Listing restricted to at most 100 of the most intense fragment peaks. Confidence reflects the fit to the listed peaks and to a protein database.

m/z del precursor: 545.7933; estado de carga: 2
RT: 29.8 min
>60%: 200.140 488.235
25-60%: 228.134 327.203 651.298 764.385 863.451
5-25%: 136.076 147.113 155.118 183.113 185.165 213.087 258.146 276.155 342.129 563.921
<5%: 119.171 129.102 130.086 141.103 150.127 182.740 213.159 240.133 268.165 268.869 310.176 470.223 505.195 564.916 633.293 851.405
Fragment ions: y1 = 147.113, y2 = 276.155, y4 = 488.235, y5 = 651.298, y6 = 764.385, y7 = 863.451, b2 = 228.134, b3 = 327.203, y1-H2O = 129.102, y1-NH3 = 130.086, y2-H2O = 258.146, y4-H2O = 470.223, y5-H2O = 633.293, b3-NH3 = 310.176, a2 = 200.140, internal LV-CO = 185.165, internal PD = 213.087, internal LV = 213.159, internal PDE = 342.129, internal YPDE = 505.195, imm Y = 136.076
Leading candidate: NLVIYPDEK
Chance of being right: 0.99
Modifications: none; Calculated mass: 1089.5706 Da; Mass error: +1.3 ppm; Protein match: Exported protein (CD630_01110, Q18CJ9); Position in protein: 55-63; Species: Clostridioides difficile; Precursor neutral mass: 1089.572 Da

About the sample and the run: The sample originates from Clostridioides difficile 630. Sample conditions: strain: 630Δerm; genotype: wild type; material: cells; medium: brain heart infusion; treatment: none (control, before nisin); time: 0 min; extract: membrane fraction; method: Q Exactive, top10 DDA. The protease used was trypsin. Precursors were fragmented using HCD.